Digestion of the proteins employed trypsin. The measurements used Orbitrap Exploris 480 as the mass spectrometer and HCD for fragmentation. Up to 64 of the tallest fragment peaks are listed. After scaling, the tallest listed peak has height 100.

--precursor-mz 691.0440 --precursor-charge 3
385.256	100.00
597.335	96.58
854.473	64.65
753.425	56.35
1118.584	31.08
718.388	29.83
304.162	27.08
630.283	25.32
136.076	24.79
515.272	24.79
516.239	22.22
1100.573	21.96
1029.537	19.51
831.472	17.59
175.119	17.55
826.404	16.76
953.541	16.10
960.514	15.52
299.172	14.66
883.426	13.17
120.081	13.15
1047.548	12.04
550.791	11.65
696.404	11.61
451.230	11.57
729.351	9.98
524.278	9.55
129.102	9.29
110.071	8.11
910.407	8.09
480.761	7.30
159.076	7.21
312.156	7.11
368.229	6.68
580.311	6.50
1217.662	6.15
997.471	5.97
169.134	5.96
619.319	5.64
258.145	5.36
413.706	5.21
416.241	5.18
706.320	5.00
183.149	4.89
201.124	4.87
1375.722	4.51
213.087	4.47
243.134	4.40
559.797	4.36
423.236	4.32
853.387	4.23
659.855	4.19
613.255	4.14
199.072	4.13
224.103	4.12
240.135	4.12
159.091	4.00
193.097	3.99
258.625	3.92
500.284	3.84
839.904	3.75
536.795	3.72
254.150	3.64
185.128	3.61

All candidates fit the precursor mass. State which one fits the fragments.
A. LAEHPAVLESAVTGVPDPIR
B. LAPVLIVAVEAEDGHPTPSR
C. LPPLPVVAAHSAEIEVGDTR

Candidate A.

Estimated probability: 0.99
Ions assigned: 175.119 y1, 385.256 y3, 500.284 y4, 597.335 y5, 299.172 y5++, 696.404 y6, 753.425 y7, 854.473 y8, 953.541 y9, 185.128 b2, 451.230 b4, 619.319 b6, 718.388 b7, 831.472 b8, 416.241 b8++, 960.514 b9, 480.761 b9++, 1047.548 b10, 524.278 b10++, 1118.584 b11, 559.797 b11++, 1217.662 b12, 659.855 b13++, 1375.722 b14, 368.229 y3-NH3, 580.311 y5-NH3, 1029.537 b10-H2O, 515.272 b10-H2O++, 1100.573 b11-H2O, 550.791 b11-H2O++, 423.236 a4, 159.076 int. SA, 201.124 int. VT, 213.087 int. PD, 240.135 int. SAV-H2O, 243.134 int. LE, 254.150 int. GVP, 258.145 int. SAV, 312.156 int. VPD, 110.071 H immonium